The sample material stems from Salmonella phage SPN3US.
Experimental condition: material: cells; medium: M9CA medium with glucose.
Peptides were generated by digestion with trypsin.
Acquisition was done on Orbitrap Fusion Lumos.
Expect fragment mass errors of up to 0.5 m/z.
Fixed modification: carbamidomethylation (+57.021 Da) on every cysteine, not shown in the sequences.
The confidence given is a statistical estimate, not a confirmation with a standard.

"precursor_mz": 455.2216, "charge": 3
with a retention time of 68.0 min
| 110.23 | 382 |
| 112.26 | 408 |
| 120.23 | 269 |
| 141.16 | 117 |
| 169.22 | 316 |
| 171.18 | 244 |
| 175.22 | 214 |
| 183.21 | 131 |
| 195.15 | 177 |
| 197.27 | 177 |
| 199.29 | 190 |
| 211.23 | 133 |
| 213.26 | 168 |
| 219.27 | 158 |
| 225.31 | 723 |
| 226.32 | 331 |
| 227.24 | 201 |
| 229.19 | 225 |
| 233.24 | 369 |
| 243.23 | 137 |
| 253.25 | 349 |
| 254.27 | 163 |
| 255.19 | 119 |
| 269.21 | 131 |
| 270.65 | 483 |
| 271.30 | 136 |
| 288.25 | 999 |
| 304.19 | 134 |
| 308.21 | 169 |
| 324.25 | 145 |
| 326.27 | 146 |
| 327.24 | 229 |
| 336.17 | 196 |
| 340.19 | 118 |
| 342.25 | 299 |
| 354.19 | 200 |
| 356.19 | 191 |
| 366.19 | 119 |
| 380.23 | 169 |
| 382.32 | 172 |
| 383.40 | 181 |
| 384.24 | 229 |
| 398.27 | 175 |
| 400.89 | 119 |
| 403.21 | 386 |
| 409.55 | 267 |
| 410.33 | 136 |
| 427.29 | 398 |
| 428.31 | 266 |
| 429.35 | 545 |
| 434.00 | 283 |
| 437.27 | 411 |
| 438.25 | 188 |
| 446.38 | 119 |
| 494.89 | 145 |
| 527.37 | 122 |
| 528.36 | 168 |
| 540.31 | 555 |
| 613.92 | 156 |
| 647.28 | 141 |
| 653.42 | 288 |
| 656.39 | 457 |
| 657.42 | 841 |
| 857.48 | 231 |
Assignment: M(+15.99)LDMGFIHDIR
How sure: 75%
Other candidates: MLDM(+15.99)GFIHDIR (prob. 25%)
Measured neutral mass: 1362.643 Da
Labelled peaks, taking the likeliest candidate:
110.23  imm(H)
120.23  imm(F)
175.22  y1
233.24  a2
270.65  y4^2+
288.25  y2
327.24  y5^2+
356.19  b6^2+
400.89  y6^2+
403.21  y3
429.35  y7^2+
494.89  y8^2+
540.31  y4
653.42  y5
857.48  y7